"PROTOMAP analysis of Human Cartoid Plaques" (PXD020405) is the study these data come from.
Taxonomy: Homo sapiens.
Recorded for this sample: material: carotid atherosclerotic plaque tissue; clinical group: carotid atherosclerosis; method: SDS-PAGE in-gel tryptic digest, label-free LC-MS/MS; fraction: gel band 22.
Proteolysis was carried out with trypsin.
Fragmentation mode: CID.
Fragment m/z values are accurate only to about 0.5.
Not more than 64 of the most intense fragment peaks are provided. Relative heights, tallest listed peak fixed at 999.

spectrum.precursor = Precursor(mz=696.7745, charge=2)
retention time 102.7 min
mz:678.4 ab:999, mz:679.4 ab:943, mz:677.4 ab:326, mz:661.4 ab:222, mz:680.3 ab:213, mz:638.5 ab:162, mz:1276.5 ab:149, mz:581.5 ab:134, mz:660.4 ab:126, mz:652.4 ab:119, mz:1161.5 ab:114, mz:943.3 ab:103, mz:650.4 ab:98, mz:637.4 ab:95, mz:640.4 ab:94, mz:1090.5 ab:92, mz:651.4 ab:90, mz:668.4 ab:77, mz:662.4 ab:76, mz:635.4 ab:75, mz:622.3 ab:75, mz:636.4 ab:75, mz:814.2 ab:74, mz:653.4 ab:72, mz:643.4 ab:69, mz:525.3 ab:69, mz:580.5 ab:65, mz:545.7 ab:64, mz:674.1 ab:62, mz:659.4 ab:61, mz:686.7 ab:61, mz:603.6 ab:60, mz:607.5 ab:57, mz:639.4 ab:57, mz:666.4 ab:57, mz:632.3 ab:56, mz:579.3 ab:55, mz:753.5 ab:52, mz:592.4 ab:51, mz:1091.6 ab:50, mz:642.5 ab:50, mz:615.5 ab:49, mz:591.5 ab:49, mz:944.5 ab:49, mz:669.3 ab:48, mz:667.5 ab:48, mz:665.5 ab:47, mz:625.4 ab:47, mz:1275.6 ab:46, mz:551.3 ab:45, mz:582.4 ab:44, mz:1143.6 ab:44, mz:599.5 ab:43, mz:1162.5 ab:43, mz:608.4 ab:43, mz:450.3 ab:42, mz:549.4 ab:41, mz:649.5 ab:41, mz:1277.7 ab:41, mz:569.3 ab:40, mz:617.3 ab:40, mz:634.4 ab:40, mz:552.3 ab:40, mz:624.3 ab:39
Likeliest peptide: MTEYDC(pam)EFANV, 40%
Interpreted peaks: 450.3 = y4; 525.3 = b4; 579.3 = y5; 622.3 = b5-H2O; 640.4 = b5; 753.5 = y6; 814.2 = b6; 943.3 = b7; 944.5 = b7 13C; 1090.5 = b8; 1091.6 = b8 13C; 1161.5 = b9; 1162.5 = b9 13C; 1275.6 = b10